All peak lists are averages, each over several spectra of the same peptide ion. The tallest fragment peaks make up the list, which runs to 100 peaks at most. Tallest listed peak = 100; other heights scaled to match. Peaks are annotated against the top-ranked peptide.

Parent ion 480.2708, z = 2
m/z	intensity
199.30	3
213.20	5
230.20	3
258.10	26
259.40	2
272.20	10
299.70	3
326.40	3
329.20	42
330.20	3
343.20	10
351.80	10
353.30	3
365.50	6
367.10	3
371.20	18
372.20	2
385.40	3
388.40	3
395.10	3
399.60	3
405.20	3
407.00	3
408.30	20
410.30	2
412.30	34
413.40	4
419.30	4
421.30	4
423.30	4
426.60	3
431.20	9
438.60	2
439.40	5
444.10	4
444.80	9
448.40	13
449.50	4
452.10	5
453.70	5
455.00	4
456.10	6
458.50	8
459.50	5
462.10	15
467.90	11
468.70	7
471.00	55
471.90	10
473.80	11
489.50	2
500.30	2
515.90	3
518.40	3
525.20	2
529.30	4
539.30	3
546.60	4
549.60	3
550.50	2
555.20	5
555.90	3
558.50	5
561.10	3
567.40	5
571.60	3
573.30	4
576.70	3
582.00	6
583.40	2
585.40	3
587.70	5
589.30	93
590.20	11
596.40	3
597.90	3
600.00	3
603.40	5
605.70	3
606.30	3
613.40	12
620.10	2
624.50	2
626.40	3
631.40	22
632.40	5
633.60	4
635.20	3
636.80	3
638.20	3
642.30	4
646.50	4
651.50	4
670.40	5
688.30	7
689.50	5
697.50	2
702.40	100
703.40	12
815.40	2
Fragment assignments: 272.20 [y2], 329.20 [y3], 589.30 [y5], 702.40 [y6], 351.80 [y6++], 408.30 [y7++], 258.10 [b3], 371.20 [b4], 631.40 [b6], 688.30 [b7], 613.40 [b6-H2O], 670.40 [b7-H2O], 471.00 [precursor-H2O++], 372.20 [b4 13C], 590.20 [y5 13C], 632.40 [b6 13C], 703.40 [y6 13C]
Suggested sequence: SGIILM[+15.9949]GPR (very strong, 98%)
Modified residues: oxidation on M6
Formula: C41H74N12O12S
Calculated monoisotopic mass: 958.5270 Da
Cleavages seen: 5 of 8
Organism: Schizosaccharomyces pombe
Order not shown by the fragments: S1-G2, L5-M6, P8-R9

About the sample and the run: The sample was obtained from Schizosaccharomyces pombe. MS/MS fragmentation: CID. The fragment scans are low resolution (about ±0.5 m/z).